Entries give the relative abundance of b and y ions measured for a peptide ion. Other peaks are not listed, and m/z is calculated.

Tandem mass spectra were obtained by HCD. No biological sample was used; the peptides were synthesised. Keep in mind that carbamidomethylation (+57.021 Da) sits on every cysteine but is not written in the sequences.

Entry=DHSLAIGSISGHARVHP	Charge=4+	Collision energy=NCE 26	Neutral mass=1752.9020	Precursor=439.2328
116.071 -- 180 [y1],
253.093 -- 100 [b2],
253.130 -- 30 [y2],
262.627 -- 10 [b5^2],
319.169 -- 10 [b6^2],
325.182 -- 40 [y9^3],
340.125 -- 70 [b3],
347.680 -- 20 [b7^2],
354.193 -- 30 [y10^3],
358.701 -- 30 [y6^2],
373.200 -- 170 [y11^3],
387.212 -- 60 [y7^2],
391.196 -- 20 [b8^2],
430.728 -- 600 [y8^2],
453.209 -- 210 [b4],
487.270 -- 220 [y9^2],
524.246 -- 1000 [b5],
530.786 -- 190 [y10^2],
546.966 -- 10 [y16^3],
559.297 -- 980 [y11^2],
579.336 -- 30 [y5],
615.839 -- 70 [y12^2],
637.330 -- 90 [b6],
694.352 -- 70 [b7],
716.395 -- 10 [y6],
773.417 -- 20 [y7],
781.384 -- 50 [b8],
860.449 -- 50 [y8]

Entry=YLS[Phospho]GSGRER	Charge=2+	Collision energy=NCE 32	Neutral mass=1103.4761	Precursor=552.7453
175.119 -- 620 [y1],
277.155 -- 310 [b2],
302.662 -- 110 [y5^2],
304.162 -- 110 [y2],
331.172 -- 1000 [y6^2],
414.672 -- 190 [y7^2],
604.316 -- 70 [y5],
661.338 -- 330 [y6]

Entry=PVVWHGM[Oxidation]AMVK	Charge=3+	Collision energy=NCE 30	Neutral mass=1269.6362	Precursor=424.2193
147.113 -- 880 [y1],
197.128 -- 620 [b2],
246.181 -- 350 [y2],
310.171 -- 160 [b5^2],
338.682 -- 170 [b6^2],
377.222 -- 80 [y3],
395.191 -- 920 [y7^2],
412.200 -- 570 [b7^2],
447.718 -- 1000 [b8^2],
488.231 -- 690 [y8^2],
537.765 -- 360 [y9^2],
595.294 -- 70 [y5],
619.335 -- 30 [b5],
652.316 -- 760 [y6],
676.357 -- 30 [b6],
789.375 -- 540 [y7],
823.392 -- 30 [b7],
894.429 -- 200 [b8],
975.454 -- 180 [y8],
1025.470 -- 80 [b9]

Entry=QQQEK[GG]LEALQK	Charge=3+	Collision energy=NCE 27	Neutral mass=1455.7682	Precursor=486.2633
147.113 -- 150 [y1],
230.150 -- 10 [y4^2],
257.124 -- 80 [b2],
275.171 -- 150 [y2],
294.671 -- 10 [y5^2],
351.213 -- 40 [y6^2],
378.685 -- 40 [b5^2],
385.183 -- 20 [b3],
388.255 -- 160 [y3],
435.227 -- 20 [b6^2],
459.293 -- 530 [y4],
472.282 -- 160 [y7^2],
499.749 -- 20 [b7^2],
514.226 -- 90 [b4],
536.803 -- 30 [y8^2],
588.335 -- 1000 [y5],
600.833 -- 30 [y9^2],
655.839 -- 20 [b10^2],
701.419 -- 580 [y6],
756.363 -- 30 [b5],
943.557 -- 20 [y7]

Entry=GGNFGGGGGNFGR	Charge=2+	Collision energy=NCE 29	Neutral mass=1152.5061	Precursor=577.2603
115.050 -- 40 [b2],
175.119 -- 20 [y1],
229.093 -- 300 [b3],
232.140 -- 50 [y2],
376.162 -- 70 [b4],
379.209 -- 30 [y3],
389.683 -- 10 [y9^2],
433.183 -- 10 [b5],
463.217 -- 60 [y10^2],
490.204 -- 10 [b6],
493.252 -- 20 [y4],
550.273 -- 60 [y5],
607.295 -- 120 [y6],
664.316 -- 210 [y7],
721.338 -- 470 [y8],
778.359 -- 1000 [y9],
925.427 -- 160 [y10]

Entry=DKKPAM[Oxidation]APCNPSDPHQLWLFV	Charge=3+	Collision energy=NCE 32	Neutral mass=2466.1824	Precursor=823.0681
118.086 -- 190 [y1],
244.129 -- 110 [b2],
265.155 -- 1000 [y2],
372.224 -- 110 [b3],
378.239 -- 20 [y3],
379.697 -- 30 [b7^2],
428.223 -- 50 [b8^2],
508.239 -- 60 [b9^2],
540.314 -- 10 [b5],
565.260 -- 190 [b10^2],
613.786 -- 20 [b11^2],
657.302 -- 30 [b12^2],
687.349 -- 40 [b6],
714.816 -- 390 [b13^2],
831.872 -- 100 [b15^2],
855.409 -- 30 [y14^2],
895.901 -- 110 [b16^2],
952.443 -- 190 [b17^2],
1039.572 -- 60 [y8],
1045.483 -- 190 [b18^2],
1102.025 -- 170 [b19^2],
1129.513 -- 70 [b10],
1175.559 -- 40 [b20^2],
1428.625 -- 50 [b13]

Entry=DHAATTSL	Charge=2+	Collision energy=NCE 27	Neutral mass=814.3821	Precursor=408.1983
110.071 -- 130 [imm H],
132.102 -- 1000 [y1],
219.134 -- 610 [y2],
253.093 -- 140 [b2],
324.130 -- 320 [b3],
395.167 -- 340 [b4],
496.215 -- 220 [b5],
597.263 -- 140 [b6],
684.295 -- 160 [b7]